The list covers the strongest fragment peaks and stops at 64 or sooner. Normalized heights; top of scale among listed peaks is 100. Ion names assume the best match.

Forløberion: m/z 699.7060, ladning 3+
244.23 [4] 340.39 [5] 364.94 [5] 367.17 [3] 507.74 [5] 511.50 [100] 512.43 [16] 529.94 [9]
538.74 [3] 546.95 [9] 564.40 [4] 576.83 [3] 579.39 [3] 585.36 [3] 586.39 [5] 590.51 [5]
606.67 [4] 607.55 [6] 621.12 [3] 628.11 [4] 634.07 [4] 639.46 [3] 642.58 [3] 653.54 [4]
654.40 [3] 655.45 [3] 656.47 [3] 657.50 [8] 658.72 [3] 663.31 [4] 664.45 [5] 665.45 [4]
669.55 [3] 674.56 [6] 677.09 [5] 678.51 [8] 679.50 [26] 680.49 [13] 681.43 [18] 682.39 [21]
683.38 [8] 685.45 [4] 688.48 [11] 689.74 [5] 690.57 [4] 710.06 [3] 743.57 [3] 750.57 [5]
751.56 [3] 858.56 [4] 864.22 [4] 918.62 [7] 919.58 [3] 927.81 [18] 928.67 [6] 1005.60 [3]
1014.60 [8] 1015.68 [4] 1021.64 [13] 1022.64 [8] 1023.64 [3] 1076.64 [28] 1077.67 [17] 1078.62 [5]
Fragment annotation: 511.50 -> y9(2+); 1076.64 -> b10; 679.50 -> y6; 927.81 -> b17(2+); 1077.67 -> b10 M+1; 680.49 -> y6 M+1; 1021.64 -> y9; 688.48 -> y13(2+); 546.95 -> y10(2+); 529.94 -> b10-H2O(2+); 1022.64 -> y9 M+1; 918.62 -> b8; 674.56 -> b12(2+); 607.55 -> b5; 750.57 -> y7; 564.40 -> y5-H2O; 244.23 -> y2; 919.58 -> b8 M+1; 1005.60 -> b9; 710.06 -> b13(2+)
Proposed sequence: KTYITDPVSAPC[+71.0371]APPLQPK, probability 0.75; else other, probability 0.25
Precursor neutral mass: 2096.096 Da

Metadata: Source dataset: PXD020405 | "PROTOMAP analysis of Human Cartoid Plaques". Derived from Homo sapiens. Conditions of this sample: material: carotid atherosclerotic plaque tissue; clinical group: carotid atherosclerosis; method: SDS-PAGE in-gel tryptic digest, label-free LC-MS/MS; fraction: gel band 7. enzyme=trypsin. Spectra were acquired by CID fragmentation. Fragment masses are of low resolution, good to about 0.5 m/z.